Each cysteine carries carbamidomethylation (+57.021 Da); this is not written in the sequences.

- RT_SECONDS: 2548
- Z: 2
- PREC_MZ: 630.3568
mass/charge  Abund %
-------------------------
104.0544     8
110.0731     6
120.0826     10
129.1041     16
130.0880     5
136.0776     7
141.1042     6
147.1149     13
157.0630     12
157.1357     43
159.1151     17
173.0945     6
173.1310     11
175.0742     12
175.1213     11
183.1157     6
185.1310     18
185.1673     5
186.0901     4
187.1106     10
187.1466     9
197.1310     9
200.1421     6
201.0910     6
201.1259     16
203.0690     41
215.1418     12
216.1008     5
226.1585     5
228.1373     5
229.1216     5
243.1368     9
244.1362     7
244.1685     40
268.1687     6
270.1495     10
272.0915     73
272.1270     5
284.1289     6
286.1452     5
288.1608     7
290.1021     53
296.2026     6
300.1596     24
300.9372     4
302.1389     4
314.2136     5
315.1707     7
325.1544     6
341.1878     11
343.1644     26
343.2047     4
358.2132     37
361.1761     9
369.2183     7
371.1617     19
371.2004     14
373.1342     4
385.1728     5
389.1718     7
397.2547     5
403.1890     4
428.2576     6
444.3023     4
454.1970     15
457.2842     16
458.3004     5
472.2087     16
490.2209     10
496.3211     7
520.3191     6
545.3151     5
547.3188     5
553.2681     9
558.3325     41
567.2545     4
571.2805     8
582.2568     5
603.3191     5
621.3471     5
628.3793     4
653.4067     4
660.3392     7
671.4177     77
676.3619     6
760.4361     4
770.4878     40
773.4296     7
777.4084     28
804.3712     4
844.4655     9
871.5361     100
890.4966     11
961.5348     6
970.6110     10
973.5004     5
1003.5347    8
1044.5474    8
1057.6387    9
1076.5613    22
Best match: SDSVTVLTVNPK - 99%
Modified residues: none | Molecular formula: C54H94N14O20 | Calculated monoisotopic mass: 1258.6769 Da | Error: +17.6 ppm | Explained intensity: 63% | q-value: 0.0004 | From protein: LCP family protein (RAK27_09135, A0AAW9K2X6) | Protein positions: 82-93 | Protein's organism: Carnobacterium maltaromaticum | Observed mass: 1258.699 Da | Residues the ladder does not order: S1-D2
Peak identities: y1-H2O at 129.1041, y1-NH3 at 130.0880, y1 at 147.1149, internal SV-CO at 159.1151, internal VT-CO at 173.1310, a2 at 175.0742, internal VT-H2O at 183.1157, internal SV at 187.1106, internal LT-CO at 187.1466, internal LT-H2O at 197.1310, internal VT at 201.1259, b2 at 203.0690, internal LT at 215.1418, y2-H2O at 226.1585, y2 at 244.1685, internal SVT-H2O at 270.1495, b3-H2O at 272.0915, internal DSV-H2O at 284.1289, internal SVT at 288.1608, b3 at 290.1021, internal TVL-H2O at 296.2026, internal DSV at 302.1389, internal TVL at 314.2136, internal TVN at 315.1707, y3-NH3 at 341.1878, y3 at 358.2132, a4 at 361.1761, b4-H2O at 371.1617, b4 at 389.1718, internal DSVT at 403.1890, internal LTVN at 428.2576, y4 at 457.2842, b5-H2O at 472.2087, b5 at 490.2209, y10-H2O++ at 520.3191, y5 at 558.3325, b6-H2O at 571.2805, prec-H2O++ at 621.3471, y6-H2O at 653.4067, y6 at 671.4177, y7 at 770.4878, y8 at 871.5361, y9 at 970.6110, y10 at 1057.6387
Further peaks fit a co-eluting peptide: AIDAITETAVEK [z=2] - b2 at 185.1310, b3 at 300.1596, b4 at 371.2004, y5 at 547.3188, y6 at 676.3619, y7 at 777.4084, y8 at 890.4966, y9 at 961.5348, y10 at 1076.5613

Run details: The sample: material: bacterial cells; medium: meat simulation medium; time: exponential growth phase. Proteins were digested with trypsin. Instrument and fragmentation method: Q Exactive HF-X, HCD.